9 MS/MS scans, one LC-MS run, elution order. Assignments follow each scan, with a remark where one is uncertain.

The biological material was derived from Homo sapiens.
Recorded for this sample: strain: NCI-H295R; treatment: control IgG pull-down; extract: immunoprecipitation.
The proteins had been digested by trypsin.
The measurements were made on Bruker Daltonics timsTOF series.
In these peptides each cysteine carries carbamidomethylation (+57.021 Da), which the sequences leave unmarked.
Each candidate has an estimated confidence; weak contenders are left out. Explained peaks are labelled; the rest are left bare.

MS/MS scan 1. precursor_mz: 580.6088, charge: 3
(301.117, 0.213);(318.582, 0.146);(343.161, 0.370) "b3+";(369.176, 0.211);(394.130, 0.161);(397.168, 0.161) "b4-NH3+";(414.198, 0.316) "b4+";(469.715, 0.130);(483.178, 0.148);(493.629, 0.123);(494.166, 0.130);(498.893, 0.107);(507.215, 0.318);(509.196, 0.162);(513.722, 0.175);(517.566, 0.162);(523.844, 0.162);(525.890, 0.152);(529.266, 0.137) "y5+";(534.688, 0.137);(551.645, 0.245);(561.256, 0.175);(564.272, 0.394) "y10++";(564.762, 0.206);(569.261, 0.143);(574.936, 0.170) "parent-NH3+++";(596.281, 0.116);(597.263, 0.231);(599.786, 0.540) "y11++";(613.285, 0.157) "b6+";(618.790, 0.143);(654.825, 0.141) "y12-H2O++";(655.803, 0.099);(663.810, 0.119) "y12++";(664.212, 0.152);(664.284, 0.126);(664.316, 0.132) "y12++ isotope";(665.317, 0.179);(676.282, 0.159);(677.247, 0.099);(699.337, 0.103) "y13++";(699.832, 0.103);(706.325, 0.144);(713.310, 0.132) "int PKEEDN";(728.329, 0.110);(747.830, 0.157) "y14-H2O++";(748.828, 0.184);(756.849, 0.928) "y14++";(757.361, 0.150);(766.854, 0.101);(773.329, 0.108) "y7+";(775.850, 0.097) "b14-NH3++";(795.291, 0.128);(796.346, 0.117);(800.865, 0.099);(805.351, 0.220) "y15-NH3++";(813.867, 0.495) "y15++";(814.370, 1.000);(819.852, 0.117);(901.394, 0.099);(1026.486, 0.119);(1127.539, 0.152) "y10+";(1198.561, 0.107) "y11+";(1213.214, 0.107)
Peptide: LNDAQAPKEEDNNKPG
Certainty: very high
Molecular formula: C71H114N22O29
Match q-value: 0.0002
Measured neutral mass: 1738.805 Da
Residues the ladder does not order: P7-E9, E10-D11, N12-G16

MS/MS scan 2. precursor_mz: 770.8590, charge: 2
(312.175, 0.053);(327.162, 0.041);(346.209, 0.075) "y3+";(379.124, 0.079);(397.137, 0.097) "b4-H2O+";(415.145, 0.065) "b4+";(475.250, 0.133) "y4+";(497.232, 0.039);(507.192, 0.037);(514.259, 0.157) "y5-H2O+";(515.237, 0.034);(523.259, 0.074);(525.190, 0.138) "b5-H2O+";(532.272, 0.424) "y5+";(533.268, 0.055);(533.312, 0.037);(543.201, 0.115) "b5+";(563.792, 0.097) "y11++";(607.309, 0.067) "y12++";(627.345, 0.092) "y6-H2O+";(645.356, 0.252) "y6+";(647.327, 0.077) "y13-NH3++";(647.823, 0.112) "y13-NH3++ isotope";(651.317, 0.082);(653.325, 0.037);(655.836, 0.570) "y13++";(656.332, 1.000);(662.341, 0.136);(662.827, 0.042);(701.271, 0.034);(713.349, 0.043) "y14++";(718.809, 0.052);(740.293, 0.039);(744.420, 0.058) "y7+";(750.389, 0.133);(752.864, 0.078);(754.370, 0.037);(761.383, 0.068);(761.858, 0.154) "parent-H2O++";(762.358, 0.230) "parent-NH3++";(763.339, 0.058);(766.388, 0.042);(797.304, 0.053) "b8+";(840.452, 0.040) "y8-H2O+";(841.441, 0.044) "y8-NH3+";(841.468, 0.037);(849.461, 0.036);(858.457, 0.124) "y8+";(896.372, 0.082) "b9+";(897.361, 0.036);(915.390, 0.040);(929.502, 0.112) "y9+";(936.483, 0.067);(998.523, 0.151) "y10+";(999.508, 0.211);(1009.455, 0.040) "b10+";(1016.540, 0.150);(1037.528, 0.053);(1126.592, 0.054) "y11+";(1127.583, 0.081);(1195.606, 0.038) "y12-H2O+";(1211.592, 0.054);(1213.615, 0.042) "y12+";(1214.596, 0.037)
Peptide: DDPSQS(-h2o)ANVLGEAQK
Certainty: moderate
Next best: DDPS(-h2o)QSANVLGEAQK (very low)
Positional isomers that this scan does not fully resolve.
Measured neutral mass: 1539.703 Da

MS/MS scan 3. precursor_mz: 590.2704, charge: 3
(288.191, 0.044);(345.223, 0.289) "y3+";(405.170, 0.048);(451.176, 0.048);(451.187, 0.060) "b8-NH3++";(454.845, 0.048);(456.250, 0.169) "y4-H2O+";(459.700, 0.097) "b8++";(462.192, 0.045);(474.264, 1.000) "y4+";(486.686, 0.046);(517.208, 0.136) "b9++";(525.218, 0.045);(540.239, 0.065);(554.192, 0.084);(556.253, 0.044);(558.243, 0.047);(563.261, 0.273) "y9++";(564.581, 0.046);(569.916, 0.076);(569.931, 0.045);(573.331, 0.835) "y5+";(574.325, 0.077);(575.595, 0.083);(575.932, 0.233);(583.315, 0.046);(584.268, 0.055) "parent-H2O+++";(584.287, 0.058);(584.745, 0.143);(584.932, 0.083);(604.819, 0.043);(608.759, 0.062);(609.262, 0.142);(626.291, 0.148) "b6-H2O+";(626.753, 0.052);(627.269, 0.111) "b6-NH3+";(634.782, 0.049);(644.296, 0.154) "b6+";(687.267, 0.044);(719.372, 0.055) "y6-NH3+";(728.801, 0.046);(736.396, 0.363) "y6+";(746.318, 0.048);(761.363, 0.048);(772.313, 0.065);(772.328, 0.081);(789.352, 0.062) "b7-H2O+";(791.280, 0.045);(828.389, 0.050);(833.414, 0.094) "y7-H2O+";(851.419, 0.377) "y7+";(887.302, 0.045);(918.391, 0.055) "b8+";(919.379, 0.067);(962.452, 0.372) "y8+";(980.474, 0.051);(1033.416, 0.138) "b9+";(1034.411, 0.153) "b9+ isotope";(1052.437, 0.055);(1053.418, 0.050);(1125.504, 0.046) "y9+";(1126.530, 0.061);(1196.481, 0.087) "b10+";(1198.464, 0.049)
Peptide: NKDQGTYE(-h2o)DYVEGLR
Certainty: moderate
Measured neutral mass: 1767.789 Da

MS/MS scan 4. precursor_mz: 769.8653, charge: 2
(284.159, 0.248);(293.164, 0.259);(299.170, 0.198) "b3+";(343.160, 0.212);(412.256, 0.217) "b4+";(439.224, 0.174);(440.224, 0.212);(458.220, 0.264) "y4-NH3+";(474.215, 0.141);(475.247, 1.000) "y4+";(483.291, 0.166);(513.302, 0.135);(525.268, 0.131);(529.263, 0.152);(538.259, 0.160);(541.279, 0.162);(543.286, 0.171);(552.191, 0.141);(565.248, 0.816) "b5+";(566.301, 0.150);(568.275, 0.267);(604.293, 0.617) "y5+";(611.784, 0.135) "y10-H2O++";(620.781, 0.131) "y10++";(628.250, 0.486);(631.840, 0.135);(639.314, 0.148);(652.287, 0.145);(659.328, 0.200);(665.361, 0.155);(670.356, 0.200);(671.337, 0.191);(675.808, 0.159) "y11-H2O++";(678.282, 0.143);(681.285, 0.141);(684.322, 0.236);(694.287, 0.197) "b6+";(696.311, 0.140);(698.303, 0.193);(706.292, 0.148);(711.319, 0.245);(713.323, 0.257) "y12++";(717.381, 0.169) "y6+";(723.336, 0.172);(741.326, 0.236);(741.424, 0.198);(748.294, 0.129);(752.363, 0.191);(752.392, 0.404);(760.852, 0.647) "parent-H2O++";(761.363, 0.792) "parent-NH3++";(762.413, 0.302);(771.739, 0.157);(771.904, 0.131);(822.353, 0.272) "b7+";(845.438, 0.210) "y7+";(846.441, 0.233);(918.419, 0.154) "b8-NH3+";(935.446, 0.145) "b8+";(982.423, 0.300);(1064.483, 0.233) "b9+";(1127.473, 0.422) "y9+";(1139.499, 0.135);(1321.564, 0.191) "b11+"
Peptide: IGQLEEQLEQEAK and an aluminium ion in place of three protons (+23.958 Da), position not fixed by the fragments
Certainty: high
Measured neutral mass: 1537.716 Da

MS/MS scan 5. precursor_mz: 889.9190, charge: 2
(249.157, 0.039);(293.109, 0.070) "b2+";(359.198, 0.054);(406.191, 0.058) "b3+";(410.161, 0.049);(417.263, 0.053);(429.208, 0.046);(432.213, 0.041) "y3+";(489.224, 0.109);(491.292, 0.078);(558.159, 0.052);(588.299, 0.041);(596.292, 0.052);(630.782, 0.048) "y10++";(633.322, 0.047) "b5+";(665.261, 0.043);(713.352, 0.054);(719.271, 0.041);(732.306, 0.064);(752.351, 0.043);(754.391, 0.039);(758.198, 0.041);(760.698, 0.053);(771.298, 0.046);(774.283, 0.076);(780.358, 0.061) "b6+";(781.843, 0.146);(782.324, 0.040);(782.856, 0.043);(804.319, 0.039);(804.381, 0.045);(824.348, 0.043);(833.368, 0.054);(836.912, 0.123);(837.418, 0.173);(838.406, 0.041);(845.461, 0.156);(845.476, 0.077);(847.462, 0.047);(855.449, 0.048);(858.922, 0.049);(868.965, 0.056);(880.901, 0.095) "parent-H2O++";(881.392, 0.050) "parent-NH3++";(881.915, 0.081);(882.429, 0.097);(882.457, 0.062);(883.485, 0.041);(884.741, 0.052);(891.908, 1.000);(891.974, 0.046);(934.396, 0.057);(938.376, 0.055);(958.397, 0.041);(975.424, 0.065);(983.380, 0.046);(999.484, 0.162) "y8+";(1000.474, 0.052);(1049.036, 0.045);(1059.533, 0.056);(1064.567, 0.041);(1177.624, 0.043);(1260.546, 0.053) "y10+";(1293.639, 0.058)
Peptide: YEILNM(ox)PNLNEEQR
Certainty: moderate
Measured neutral mass: 1777.823 Da

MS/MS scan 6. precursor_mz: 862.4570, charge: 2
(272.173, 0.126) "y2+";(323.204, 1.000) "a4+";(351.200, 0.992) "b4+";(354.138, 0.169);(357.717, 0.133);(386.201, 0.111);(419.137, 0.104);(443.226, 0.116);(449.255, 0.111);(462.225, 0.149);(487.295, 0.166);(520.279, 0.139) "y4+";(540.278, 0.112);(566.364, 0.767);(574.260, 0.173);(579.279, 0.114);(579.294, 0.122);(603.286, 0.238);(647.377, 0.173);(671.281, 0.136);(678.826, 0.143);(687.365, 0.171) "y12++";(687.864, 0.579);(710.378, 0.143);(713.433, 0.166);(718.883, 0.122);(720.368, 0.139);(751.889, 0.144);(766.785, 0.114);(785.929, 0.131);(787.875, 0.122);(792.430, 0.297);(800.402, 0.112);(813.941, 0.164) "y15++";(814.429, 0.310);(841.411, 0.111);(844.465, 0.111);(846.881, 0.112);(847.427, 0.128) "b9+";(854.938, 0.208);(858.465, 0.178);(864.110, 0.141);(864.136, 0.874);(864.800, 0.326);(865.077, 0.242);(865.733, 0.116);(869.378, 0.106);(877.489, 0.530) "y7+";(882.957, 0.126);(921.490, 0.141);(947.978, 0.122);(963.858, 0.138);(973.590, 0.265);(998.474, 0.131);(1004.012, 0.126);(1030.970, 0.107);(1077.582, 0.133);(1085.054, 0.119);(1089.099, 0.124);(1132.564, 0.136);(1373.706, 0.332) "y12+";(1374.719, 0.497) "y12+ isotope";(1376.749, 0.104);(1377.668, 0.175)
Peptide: PGPVPEAAQPFLFTPR
Certainty: very low
Measured neutral mass: 1722.899 Da

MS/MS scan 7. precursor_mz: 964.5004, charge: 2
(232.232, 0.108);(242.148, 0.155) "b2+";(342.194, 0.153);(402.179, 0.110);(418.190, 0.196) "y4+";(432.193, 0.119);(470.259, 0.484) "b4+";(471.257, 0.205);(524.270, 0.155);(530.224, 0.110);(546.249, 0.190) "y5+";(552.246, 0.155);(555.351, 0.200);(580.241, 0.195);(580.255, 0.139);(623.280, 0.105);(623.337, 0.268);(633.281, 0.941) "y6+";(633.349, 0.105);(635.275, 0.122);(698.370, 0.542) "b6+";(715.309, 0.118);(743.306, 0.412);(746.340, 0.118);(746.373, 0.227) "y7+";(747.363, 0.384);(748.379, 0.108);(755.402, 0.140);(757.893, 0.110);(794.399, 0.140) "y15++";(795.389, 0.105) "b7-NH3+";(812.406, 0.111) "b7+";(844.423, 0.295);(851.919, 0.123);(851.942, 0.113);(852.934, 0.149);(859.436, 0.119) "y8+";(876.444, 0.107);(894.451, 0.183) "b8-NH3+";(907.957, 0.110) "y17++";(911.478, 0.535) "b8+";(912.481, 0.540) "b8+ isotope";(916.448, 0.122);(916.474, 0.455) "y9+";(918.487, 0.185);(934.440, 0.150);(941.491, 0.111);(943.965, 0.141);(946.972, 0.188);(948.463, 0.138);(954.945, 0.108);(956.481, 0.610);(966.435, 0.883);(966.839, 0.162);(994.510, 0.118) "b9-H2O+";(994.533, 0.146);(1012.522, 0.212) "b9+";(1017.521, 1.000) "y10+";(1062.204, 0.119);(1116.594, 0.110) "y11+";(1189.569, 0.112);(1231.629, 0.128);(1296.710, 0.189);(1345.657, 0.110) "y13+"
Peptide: LQVELDNVTGLLSQSD(-h2o)SK
Certainty: very low
Next best: LQVELDNVTGLLSQS(-h2o)DSK (very low); LQVELDNVTGLLSQSDS(-h2o)K (very low)
Positional isomers that this scan does not fully resolve.
Measured neutral mass: 1926.986 Da

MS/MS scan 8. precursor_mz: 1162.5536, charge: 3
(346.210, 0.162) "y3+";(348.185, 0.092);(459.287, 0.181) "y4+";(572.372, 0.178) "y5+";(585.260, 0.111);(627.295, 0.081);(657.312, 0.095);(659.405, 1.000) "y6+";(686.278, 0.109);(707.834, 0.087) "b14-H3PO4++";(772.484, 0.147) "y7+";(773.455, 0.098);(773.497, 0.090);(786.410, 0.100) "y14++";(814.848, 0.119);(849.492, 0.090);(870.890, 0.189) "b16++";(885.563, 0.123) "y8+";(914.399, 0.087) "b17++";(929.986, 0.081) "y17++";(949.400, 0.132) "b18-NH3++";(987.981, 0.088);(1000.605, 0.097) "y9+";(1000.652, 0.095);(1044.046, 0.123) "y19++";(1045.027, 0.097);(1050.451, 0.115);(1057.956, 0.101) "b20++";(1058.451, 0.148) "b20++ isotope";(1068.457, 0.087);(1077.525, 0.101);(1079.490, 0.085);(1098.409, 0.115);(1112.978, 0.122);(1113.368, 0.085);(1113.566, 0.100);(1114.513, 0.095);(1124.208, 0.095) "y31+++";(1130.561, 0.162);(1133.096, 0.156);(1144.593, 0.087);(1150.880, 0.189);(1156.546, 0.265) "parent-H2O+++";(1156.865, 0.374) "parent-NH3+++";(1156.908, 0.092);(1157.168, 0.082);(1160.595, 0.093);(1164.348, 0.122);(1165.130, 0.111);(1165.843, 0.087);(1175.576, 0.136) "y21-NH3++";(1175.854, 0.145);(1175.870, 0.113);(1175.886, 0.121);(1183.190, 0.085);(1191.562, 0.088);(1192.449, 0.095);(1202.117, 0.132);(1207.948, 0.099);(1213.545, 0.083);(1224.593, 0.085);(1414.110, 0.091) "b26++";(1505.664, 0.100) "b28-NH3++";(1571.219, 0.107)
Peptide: DRLSDSTTGADS(ph)LLDISSEADQQDLLSLLQAK
Certainty: very low
Next best: DRLSDS(ph)TTGADSLLDISSEADQQDLLSLLQAK (very low); DRLS(ph)DSTTGADSLLDISSEADQQDLLSLLQAK (very low)
Positional isomers that this scan does not fully resolve.
Measured neutral mass: 3484.639 Da

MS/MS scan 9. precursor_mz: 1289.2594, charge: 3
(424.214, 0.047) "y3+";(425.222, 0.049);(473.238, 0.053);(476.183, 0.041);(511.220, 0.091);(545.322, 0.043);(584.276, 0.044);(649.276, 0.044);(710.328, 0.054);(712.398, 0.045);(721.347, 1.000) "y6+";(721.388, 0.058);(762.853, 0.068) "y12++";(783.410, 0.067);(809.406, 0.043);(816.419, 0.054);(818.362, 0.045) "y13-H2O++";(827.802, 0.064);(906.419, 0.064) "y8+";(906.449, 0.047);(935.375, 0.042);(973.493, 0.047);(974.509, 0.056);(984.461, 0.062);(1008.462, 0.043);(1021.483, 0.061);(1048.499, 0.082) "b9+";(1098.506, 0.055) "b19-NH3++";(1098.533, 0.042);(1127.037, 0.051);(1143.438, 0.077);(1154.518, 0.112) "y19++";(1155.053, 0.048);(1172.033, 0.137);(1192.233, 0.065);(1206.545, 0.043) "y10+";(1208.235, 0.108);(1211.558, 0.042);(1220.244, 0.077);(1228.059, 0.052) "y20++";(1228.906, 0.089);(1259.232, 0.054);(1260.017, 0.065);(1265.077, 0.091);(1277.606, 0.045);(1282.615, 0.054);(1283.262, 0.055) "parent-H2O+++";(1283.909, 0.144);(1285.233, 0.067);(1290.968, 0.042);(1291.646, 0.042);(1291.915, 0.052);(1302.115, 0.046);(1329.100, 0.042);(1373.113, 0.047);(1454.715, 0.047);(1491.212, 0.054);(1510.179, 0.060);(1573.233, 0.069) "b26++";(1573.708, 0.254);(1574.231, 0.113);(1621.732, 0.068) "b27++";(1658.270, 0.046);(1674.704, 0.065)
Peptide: DKVSLTCMITDFFPEDITVEW(kyn)QWNGQPAENYK
Certainty: very low
Measured neutral mass: 3864.756 Da